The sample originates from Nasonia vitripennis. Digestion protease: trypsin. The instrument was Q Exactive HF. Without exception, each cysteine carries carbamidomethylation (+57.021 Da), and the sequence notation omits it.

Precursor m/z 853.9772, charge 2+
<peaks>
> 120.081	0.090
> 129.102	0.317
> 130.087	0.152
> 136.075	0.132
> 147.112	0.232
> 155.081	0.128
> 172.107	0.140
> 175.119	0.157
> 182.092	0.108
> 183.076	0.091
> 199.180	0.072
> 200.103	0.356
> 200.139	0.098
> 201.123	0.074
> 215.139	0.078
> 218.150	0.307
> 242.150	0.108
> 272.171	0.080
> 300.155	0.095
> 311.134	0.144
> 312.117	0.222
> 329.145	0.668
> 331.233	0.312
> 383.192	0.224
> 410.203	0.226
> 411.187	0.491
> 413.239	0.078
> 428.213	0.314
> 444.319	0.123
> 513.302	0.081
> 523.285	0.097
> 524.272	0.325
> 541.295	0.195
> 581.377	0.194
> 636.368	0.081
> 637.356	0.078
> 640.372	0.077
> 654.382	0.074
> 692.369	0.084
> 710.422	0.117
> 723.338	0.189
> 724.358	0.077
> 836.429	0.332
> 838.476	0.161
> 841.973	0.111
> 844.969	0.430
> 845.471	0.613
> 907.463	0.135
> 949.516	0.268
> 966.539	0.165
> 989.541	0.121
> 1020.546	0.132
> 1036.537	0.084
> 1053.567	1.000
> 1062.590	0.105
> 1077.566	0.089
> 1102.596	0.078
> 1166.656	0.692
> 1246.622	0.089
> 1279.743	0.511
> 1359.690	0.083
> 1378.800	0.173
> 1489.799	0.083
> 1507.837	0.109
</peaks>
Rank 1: QAEVLLSQQEHILAK
Est. probability: 99%
Close rivals: -
Modified residues: none | Calculated mass: 1705.9363 Da | Error: +2.1 ppm | Matched intensity: 80% | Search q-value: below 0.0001 | Observed mass: 1705.940 Da | Order not shown by the fragments: Q1-A2
Assignments:
129.102 → y(1)-H2O
130.087 → y(1)-NH3
147.112 → y(1)
172.107 → a(2)
182.092 → b(2)-H2O
183.076 → b(2)-NH3
200.103 → b(2)
200.139 → y(2)-H2O
201.123 → y(2)-NH3
218.150 → y(2)
300.155 → internal AEV
311.134 → b(3)-H2O
312.117 → b(3)-NH3
329.145 → b(3)
331.233 → y(3)
410.203 → b(4)-H2O
411.187 → b(4)-NH3
413.239 → internal AEVL
428.213 → b(4)
444.319 → y(4)
513.302 → a(5)
523.285 → b(5)-H2O
524.272 → b(5)-NH3
541.295 → b(5)
581.377 → y(5)
636.368 → b(6)-H2O
637.356 → b(6)-NH3
640.372 → y(11)++
654.382 → b(6)
710.422 → y(6)
838.476 → y(7)
844.969 → parent-H2O++
845.471 → parent-H2O++ 13C
949.516 → y(8)-NH3
966.539 → y(8)
1036.537 → y(9)-NH3
1053.567 → y(9)
1166.656 → y(10)
1279.743 → y(11)
1359.690 → b(12)-NH3
1378.800 → y(12)
1489.799 → b(13)
1507.837 → y(13)